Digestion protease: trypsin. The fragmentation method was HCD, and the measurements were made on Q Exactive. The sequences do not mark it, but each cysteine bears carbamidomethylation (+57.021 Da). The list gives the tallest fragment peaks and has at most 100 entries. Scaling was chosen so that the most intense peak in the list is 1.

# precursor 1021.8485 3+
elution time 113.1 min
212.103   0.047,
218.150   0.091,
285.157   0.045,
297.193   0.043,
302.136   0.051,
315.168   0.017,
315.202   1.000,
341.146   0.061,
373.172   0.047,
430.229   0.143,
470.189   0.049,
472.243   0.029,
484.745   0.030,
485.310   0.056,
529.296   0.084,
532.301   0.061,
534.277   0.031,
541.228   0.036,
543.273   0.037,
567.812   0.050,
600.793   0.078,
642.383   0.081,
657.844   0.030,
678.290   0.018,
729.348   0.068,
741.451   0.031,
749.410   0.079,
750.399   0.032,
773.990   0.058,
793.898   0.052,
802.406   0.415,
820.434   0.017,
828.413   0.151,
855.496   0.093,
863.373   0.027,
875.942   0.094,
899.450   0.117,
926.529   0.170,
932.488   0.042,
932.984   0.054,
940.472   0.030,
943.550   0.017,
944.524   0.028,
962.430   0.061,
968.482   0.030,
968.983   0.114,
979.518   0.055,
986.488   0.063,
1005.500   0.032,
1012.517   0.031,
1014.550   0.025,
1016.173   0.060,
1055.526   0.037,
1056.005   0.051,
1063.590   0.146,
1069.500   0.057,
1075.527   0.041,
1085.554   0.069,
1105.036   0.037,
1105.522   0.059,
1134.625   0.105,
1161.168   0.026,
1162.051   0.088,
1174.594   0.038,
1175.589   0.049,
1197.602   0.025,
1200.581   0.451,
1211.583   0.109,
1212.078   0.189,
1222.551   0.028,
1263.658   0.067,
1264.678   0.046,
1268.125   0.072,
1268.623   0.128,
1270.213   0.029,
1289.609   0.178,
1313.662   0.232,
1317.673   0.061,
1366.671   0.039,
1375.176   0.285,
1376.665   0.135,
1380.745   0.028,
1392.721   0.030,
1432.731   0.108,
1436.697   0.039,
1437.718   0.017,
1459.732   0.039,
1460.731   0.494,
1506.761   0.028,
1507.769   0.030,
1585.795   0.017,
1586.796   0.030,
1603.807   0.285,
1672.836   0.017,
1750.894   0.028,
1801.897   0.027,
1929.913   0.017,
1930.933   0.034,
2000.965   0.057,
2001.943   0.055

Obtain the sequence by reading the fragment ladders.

Converting the precursor at m/z 1021.8485 (3+) to neutral mass gives 3062.524 Da.

y ladder, starting at 19.018 for water plus a proton, read from the C-terminus:
y2 218.150: +199.132 = tentatively A + K, order unknown
y3 315.202: +97.052 = P
y4 430.229: +115.027 = D
y5 529.296: +99.067 = V
y6 642.383: +113.087 = L/I
y7 741.451: +99.068 = V
y8 855.496: +114.045 = N
y9 926.529: +71.033 = A
y10 1063.590: +137.061 = H
y11 1134.625: +71.035 = A
y12 1263.658: +129.033 = E
y14 1506.761: +243.103 = tentatively D + K, or D + Q, or E + N, or G + W, order unknown
y15 1603.807: +97.046 = P
y16 1750.894: +147.087 = F
Last y -> MH+ (whole peptide): 1312.64 = residues left unassigned

Take a proton (1.007) as the start and read the b series from the N-terminus:
b ion 543.273: +542.266 = residues left unassigned
b ion 729.348: +186.075 = W
b ion 828.413: +99.065 = V
b ion 899.450: +71.037 = A
b ion 986.488: +87.038 = S
b ion 1085.554: +99.066 = V
b ion 1200.581: +115.027 = D
b ion 1313.662: +113.081 = L/I
b ion 1460.731: +147.069 = F
b ion 1929.913: +469.182 = residues left unassigned
b ion 2000.965: +71.052 = A

Partial sequence: [gap 542.266]WVASVDLFP[gap 243.103]EAHANVLVDP[gap 199.132]. Any L could be I.

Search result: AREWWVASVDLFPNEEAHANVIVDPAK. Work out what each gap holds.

542.266: AREW, 542.260 by calculation
243.103: NE, 243.086 by calculation
199.132: AK, 199.132 by calculation
Calculated mass 3062.525 Da; observed 3062.524 Da.

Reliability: 99%
Explained peaks: {"212.10": "PN internal", "218.15": "y2", "285.16": "ANV internal", "297.19": "y3-H2O", "302.14": "SVD internal", "315.20": "y3", "341.15": "PNE internal", "373.17": "ASVD internal", "430.23": "y4", "470.19": "PNEE internal", "484.75": "b8-H2O 2+", "529.30": "y5", "532.30": "y10 2+", "534.28": "b9-H2O 2+", "541.23": "PNEEA internal", "543.27": "b4", "567.81": "y11 2+", "600.79": "b10 2+", "642.38": "y6", "729.35": "b5", "741.45": "y7", "793.90": "y15-NH3 2+", "802.41": "y15 2+", "828.41": "b6", "855.50": "y8", "875.94": "y16 2+", "899.45": "b7", "926.53": "y9", "932.49": "y17 2+", "932.98": "y17 2+ 13C", "968.48": "b8-H2O", "986.49": "b8", "1016.17": "p-NH3 3+", "1063.59": "y10", "1069.50": "b18 2+", "1085.55": "b9", "1105.04": "b19 2+", "1134.63": "y11", "1162.05": "b20 2+", "1200.58": "b10", "1211.58": "b21 2+", "1212.08": "b21 2+ 13C", "1263.66": "y12", "1268.13": "b22 2+", "1268.62": "b22 2+ 13C", "1313.66": "b11", "1317.67": "b23 2+", "1366.67": "b24-NH3 2+", "1375.18": "b24 2+", "1392.72": "y13", "1432.73": "a12", "1460.73": "b12", "1506.76": "y14", "1507.77": "y14 13C", "1585.80": "y15-H2O", "1586.80": "y15-NH3", "1603.81": "y15", "1750.89": "y16", "1929.91": "b16", "1930.93": "b16 13C", "2000.97": "b17"}